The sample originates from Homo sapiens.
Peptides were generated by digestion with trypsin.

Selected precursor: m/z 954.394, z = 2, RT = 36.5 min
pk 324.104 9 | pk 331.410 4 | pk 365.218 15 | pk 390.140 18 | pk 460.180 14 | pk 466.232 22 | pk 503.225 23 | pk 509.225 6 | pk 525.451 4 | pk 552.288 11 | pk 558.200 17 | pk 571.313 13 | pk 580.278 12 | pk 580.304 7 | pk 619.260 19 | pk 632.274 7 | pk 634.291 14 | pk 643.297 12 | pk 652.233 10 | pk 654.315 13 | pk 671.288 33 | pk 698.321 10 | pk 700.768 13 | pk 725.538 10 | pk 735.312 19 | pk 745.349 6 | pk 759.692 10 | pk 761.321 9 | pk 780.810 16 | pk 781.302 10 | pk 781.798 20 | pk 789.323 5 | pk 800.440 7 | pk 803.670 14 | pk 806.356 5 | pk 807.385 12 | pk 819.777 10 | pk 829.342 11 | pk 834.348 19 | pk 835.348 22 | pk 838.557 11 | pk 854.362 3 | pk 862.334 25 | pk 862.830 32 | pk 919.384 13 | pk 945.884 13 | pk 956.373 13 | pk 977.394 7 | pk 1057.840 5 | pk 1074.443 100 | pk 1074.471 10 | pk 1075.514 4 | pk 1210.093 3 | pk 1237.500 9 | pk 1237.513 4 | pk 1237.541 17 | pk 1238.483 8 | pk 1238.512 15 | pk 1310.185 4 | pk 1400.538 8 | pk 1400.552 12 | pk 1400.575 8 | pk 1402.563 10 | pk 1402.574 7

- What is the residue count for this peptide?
  Peptide length = 14 residues.

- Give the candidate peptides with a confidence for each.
  ALYC[+57.0215]YYPDTEEIY[+79.9663]K, secure

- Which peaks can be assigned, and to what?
  1074.443 [y8], 671.288 [b5], 862.830 [y12^2 iso1], 862.334 [y12^2], 503.225 [y3], 619.260 [y9^2], 834.348 [b6], 390.140 [y2], 780.810 [y11^2], 945.884 [parent-17^2], 643.297 [a5], 1237.500 [y9], 761.321 [y5], 1400.575 [y10], 632.274 [y4], 977.394 [y7], 806.356 [a6]

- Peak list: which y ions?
  y2, y3, y4, y5, y7, y8, y9, y10, y11 and y12.

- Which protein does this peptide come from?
  Calmodulin-regulated spectrin-associated protein 1 (CAMSAP1, Q5T5Y3), residues 1525 to 1538.